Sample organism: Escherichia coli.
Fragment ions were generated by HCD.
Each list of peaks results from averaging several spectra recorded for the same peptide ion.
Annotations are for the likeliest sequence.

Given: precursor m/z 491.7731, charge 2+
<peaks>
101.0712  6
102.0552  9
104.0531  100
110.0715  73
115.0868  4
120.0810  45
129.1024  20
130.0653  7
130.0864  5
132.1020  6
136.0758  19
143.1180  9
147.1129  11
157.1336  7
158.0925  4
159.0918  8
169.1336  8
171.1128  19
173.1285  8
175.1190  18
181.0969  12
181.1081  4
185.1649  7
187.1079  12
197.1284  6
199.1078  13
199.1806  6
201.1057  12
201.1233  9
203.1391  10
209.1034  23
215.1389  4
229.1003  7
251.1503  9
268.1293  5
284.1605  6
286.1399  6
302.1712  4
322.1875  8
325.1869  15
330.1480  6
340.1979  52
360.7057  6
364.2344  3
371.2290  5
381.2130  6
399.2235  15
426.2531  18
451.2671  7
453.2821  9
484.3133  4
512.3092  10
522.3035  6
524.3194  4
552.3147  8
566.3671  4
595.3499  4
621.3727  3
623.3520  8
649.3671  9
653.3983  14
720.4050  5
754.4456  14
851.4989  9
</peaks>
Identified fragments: {"104.0531": "M immonium", "110.0715": "H immonium", "132.1020": "y1", "171.1128": "int. PT-28", "173.1285": "int. SL-28", "181.0969": "int. PT-18", "181.1081": "int. HA-28", "199.1078": "int. PT", "201.1057": "a2", "201.1233": "int. SL", "203.1391": "y2", "209.1034": "int. HA", "229.1003": "b2", "251.1503": "int. IH", "268.1293": "int. PTS-18", "284.1605": "int. TSL-18", "286.1399": "int. PTS", "302.1712": "int. TSL", "322.1875": "y3-18", "330.1480": "b3", "340.1979": "y3", "364.2344": "int. LIH", "399.2235": "int. PTSL", "426.2531": "y8(2+)", "451.2671": "int. SLIH", "453.2821": "y4", "512.3092": "int. PTSLI", "566.3671": "y5", "649.3671": "int. PTSLIH", "653.3983": "y6", "754.4456": "y7", "851.4989": "y8"}
Possible identities:
1. MPTSLIHAL, almost certain, 99%
Mods: none; Theoretical neutral mass: 981.5317 Da; Source protein: Fumarate hydratase class II (fumC, P05042); Residues: 40-48; Order not shown by the fragments: none